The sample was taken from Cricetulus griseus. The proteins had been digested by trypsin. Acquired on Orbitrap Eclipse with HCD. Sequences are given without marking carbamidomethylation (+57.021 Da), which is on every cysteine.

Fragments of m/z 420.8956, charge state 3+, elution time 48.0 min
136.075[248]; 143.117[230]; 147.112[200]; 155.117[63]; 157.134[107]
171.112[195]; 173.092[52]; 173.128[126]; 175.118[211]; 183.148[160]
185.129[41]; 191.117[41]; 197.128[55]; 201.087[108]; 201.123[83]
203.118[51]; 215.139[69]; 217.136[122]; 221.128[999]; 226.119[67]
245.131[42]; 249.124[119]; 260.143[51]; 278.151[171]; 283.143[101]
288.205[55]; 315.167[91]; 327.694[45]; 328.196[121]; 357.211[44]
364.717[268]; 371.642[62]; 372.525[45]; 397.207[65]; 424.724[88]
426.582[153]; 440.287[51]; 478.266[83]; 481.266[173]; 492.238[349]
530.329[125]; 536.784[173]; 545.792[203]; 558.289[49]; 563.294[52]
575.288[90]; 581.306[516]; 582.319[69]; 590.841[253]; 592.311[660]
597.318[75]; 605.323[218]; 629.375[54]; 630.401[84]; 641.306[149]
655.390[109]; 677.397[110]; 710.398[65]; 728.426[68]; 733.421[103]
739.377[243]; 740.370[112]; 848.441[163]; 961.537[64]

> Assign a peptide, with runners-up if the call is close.
VAELDKITSER
Chance of being right: 99%

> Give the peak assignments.
581.306 -> y10++ | 492.238 -> y4 | 143.117 -> a2 | 605.323 -> y5 | 175.118 -> y1 | 545.792 -> y9++ | 171.112 -> b2 | 536.784 -> y9-H2O++ | 481.266 -> y8++ | 848.441 -> y7 | 733.421 -> y6 | 424.724 -> y7++ | 961.537 -> y8 | 357.211 -> LDK internal

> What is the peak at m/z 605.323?
Identity of m/z 605.323: y5 - the last 5 residues (ITSER), charge 1+.